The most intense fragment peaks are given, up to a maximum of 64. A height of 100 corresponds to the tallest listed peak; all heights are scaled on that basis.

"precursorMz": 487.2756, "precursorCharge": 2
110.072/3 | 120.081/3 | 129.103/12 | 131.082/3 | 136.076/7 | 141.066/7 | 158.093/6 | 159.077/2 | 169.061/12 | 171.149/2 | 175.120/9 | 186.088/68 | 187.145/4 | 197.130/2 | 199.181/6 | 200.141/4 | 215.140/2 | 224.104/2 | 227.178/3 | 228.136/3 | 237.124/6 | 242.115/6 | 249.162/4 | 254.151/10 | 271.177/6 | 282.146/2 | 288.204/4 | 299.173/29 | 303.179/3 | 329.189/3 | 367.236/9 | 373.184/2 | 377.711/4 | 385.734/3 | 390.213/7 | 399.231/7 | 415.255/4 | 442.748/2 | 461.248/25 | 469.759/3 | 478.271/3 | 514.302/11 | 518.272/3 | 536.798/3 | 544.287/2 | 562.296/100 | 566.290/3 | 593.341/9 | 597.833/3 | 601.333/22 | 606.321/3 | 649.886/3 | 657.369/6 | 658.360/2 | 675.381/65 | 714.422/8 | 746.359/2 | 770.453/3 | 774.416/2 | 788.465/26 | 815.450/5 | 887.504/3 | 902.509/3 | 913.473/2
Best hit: ANLLTASGAR
Confidence in the match: 0.80
Next best: ANLITASGAR 0.20
Peak identities, taking the likeliest candidate: [(562.296, "y6"), (186.088, "b2"), (675.381, "y7"), (299.173, "b3"), (788.465, "y8"), (461.248, "y5"), (169.061, "b2-NH3"), (175.120, "y1"), (390.213, "y4"), (141.066, "int. AS-H2O"), (657.369, "y7-H2O"), (271.177, "a3"), (158.093, "a2"), (199.181, "int. LL-CO"), (187.145, "int. LT-CO"), (200.141, "int. NL-CO"), (303.179, "y3"), (227.178, "int. LL"), (228.136, "int. NL"), (770.453, "y8-H2O"), (385.734, "y8-H2O++"), (478.271, "parent-H2O++"), (131.082, "int. AS-CO"), (902.509, "y9"), (329.189, "y7-H2O++"), (159.077, "int. AS"), (658.360, "y7-NH3"), (544.287, "y6-H2O"), (282.146, "b3-NH3"), (442.748, "y9-H2O++"), (215.140, "int. LT"), (373.184, "y4-NH3"), (197.130, "int. LT-H2O")]

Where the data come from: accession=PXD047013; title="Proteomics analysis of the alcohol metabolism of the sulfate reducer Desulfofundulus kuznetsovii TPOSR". This sample is of Desulfofundulus sp. TPOSR origin. Sample conditions: strain: TPOSR (DSM 110707); genome: GCF_011393055.1; material: cells; treatment: lactate (20 mM) as electron donor; time: mid-exponential phase. The proteins were cleaved with trypsin. The peptide ions were fragmented by HCD; the mass spectrometer was Orbitrap Exploris 480.